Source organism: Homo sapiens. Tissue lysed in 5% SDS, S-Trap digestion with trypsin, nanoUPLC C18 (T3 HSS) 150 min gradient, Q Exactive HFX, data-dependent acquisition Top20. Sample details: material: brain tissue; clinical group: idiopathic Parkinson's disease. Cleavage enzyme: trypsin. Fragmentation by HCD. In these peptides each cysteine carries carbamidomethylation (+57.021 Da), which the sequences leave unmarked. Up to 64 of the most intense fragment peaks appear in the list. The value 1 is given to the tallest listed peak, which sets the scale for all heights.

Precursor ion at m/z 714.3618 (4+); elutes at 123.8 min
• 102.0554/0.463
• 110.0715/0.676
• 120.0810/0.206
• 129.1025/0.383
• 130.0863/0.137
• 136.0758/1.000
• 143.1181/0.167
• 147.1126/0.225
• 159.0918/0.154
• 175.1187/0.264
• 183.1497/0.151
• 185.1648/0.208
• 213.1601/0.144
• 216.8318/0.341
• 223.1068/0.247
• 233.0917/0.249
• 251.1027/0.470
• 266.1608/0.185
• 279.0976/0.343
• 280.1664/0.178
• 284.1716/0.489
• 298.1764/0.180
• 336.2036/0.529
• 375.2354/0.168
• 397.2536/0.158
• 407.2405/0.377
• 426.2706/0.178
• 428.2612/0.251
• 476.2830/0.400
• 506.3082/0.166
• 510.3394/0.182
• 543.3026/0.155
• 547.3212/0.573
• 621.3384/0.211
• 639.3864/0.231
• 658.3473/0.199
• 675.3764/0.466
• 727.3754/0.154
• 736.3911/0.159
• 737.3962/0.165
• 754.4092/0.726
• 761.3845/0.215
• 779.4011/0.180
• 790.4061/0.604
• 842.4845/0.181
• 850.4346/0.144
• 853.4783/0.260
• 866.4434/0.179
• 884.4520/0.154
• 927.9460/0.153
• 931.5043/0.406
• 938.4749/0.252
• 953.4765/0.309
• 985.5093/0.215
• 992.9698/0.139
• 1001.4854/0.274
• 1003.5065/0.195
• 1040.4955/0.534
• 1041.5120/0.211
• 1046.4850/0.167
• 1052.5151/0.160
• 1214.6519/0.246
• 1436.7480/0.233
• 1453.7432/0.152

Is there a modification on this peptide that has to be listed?
Yep: deamidation on N11.

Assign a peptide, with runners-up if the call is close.
1. VVHAVDGTAEN[+0.9840]GIHPLSSSEVDELIHK [very likely, 95%]

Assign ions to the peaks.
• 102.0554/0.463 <Imm-E>
• 110.0715/0.676 <Imm-H>
• 120.0810/0.206 <unknown>
• 129.1025/0.383 <y1-H2O>
• 130.0863/0.137 <y1-NH3>
• 136.0758/1.000 <unknown>
• 143.1181/0.167 <unknown>
• 147.1126/0.225 <y1>
• 159.0918/0.154 <unknown>
• 175.1187/0.264 <unknown>
• 183.1497/0.151 <unknown>
• 185.1648/0.208 <unknown>
• 213.1601/0.144 <unknown>
• 216.8318/0.341 <unknown>
• 223.1068/0.247 <unknown>
• 233.0917/0.249 <unknown>
• 251.1027/0.470 <unknown>
• 266.1608/0.185 <y2-H2O>
• 279.0976/0.343 <unknown>
• 280.1664/0.178 <int(PLS-H2O)>
• 284.1716/0.489 <y2>
• 298.1764/0.180 <int(PLS)>
• 336.2036/0.529 <b3>
• 375.2354/0.168 <unknown>
• 397.2536/0.158 <y3>
• 407.2405/0.377 <b4>
• 426.2706/0.178 <unknown>
• 428.2612/0.251 <unknown>
• 476.2830/0.400 <unknown>
• 506.3082/0.166 <b5>
• 510.3394/0.182 <y4>
• 543.3026/0.155 <unknown>
• 547.3212/0.573 <unknown>
• 621.3384/0.211 <b6>
• 639.3864/0.231 <y5>
• 658.3473/0.199 <unknown>
• 675.3764/0.466 <unknown>
• 727.3754/0.154 <y13 2+>
• 736.3911/0.159 <y6-H2O>
• 737.3962/0.165 <unknown>
• 754.4092/0.726 <y6>
• 761.3845/0.215 <b8-H2O>
• 779.4011/0.180 <b8>
• 790.4061/0.604 <unknown>
• 842.4845/0.181 <unknown>
• 850.4346/0.144 <b9>
• 853.4783/0.260 <y7>
• 866.4434/0.179 <unknown>
• 884.4520/0.154 <unknown>
• 927.9460/0.153 <b19-H2O 2+>
• 931.5043/0.406 <unknown>
• 938.4749/0.252 <y17 2+>
• 953.4765/0.309 <unknown>
• 985.5093/0.215 <unknown>
• 992.9698/0.139 <b20-NH3 2+>
• 1001.4854/0.274 <b20 2+>
• 1003.5065/0.195 <unknown>
• 1040.4955/0.534 <unknown>
• 1041.5120/0.211 <unknown>
• 1046.4850/0.167 <unknown>
• 1052.5151/0.160 <y9-NH3>
• 1214.6519/0.246 <unknown>
• 1436.7480/0.233 <y13-NH3>
• 1453.7432/0.152 <y13>